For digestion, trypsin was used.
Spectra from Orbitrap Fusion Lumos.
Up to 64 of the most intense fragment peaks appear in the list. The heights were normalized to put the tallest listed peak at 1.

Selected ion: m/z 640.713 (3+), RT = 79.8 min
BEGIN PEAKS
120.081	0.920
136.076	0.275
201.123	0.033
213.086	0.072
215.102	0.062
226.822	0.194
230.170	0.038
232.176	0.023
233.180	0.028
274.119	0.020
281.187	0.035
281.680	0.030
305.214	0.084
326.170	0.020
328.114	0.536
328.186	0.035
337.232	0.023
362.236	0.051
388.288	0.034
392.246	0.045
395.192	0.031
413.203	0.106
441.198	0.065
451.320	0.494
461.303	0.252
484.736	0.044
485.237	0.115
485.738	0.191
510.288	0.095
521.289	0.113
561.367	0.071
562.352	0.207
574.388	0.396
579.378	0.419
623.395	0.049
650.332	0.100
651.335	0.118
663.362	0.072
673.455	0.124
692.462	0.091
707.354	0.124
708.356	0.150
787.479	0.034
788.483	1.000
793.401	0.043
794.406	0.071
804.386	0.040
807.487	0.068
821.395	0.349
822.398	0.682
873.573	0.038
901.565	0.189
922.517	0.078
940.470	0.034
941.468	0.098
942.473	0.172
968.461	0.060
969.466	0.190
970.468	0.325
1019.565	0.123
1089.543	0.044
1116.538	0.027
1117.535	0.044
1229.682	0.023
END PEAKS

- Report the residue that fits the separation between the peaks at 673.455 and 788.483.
  Gap 115.028: aspartate (D), residue mass 115.027.

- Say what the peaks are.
  y2-17^2 at 281.680; intact tag at 305.214; int DIP at 326.170; int PDD at 328.114; int LVD at 328.186; b1 at 362.236; int DIPD at 441.198; y1 at 451.320; b2 at 461.303; y6^2 at 510.288; y2-18 at 561.367; y2-17 at 562.352; b3 at 574.388; y2 at 579.378; b4 at 673.455; y3 at 692.462; b5 at 788.483; y4 at 807.487; a6 at 873.573; b6 at 901.565; y5 at 922.517; y6 at 1019.565

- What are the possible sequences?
  (+304.21)-GVLVDIPDDIQK(+304.21) (very strong)